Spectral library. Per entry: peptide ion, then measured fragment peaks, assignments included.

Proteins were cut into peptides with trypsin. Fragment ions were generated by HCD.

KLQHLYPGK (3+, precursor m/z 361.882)
84.08 50 imm. K-NH3
86.10 35 imm. L/I
101.11 4 a1
110.07 18 imm. H
119.05 4
120.08 17
129.10 61 y1-H2O
130.09 20 y1-NH3
136.07 100 imm. Y
143.12 12
147.11 32 y1
158.09 6
159.09 8
159.11 8
171.11 13
173.09 7
175.12 33
178.25 4
187.11 5 y2-NH3
187.14 7
191.08 14
197.13 4
201.12 4
204.13 17 y2
206.09 4
211.14 6
215.14 5
225.12 5
226.15 16
231.64 11
234.14 6
235.12 6
239.11 4
244.16 45
249.16 4
251.15 7
266.12 4
298.15 11
301.19 43 y3
315.18 6
321.16 8
322.15 6
338.18 8
343.02 4
353.22 7 b3-NH3
357.70 4 y6++
372.26 16
379.21 9 int(LQH)
391.20 6
396.20 6
407.20 4
413.22 4
414.21 4 int(HLY)
437.25 15
462.28 5
464.25 10 y4
490.28 15 b4-NH3
492.29 4 int(LQHL)
507.30 11 b4
508.29 11
552.28 19
558.34 13
620.38 4 b5
623.31 20
Probability correct: 99%

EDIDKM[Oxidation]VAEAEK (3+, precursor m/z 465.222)
97.95 9
102.05 16 a1
110.07 42
120.08 20
129.10 87 y1-H2O
130.08 40 y1-NH3
136.07 31
147.11 97 y1
150.99 17
171.11 18
173.09 16
175.12 25
178.26 35
181.06 37
193.27 14
199.07 26
201.09 25
217.08 100 a2
224.04 64
225.10 17
227.38 14
244.12 17
245.07 38 b2
248.16 54
300.16 22 int(VAE)
347.20 29 y3
366.16 15
369.19 41
411.22 32
438.23 16
456.75 35
457.24 17
462.24 21
476.23 57 y4
486.77 19
516.29 21
518.75 23 y9++
519.26 25
547.27 54 y5
548.27 21
558.29 56
629.37 29
638.35 22
646.34 21 y6
669.33 56
671.33 34
686.36 50
712.32 20
730.33 22
748.40 19
785.46 21
793.42 30
794.45 18
815.43 57
816.33 28
830.43 22
858.42 20
1009.40 18
Probability correct: 99%

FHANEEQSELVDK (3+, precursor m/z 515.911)
101.86 7
102.05 7 imm. E
106.99 7
110.07 12 imm. H
120.08 17 imm. F
129.10 41 y1-H2O
130.09 11 y1-NH3
133.13 7
136.08 14
147.11 36 y1
149.97 9
175.12 23
178.25 29
185.09 13
195.08 15
201.12 16
213.09 19
217.08 14
238.12 14
239.10 12
243.36 9
254.11 14
262.14 19 y2
264.09 11
266.66 9
270.85 10
274.19 32
282.11 17
285.14 17 b2
286.12 23
304.13 100
351.13 11
361.21 12 y3
369.14 14
404.66 10
419.37 10
480.19 26
481.17 10
490.24 12
498.20 19
506.77 11
507.26 20
599.26 22 b5
603.33 14 y5
644.33 14
690.37 35 y6
801.41 14 y7-NH3
818.42 16 y7
Probability correct: 99%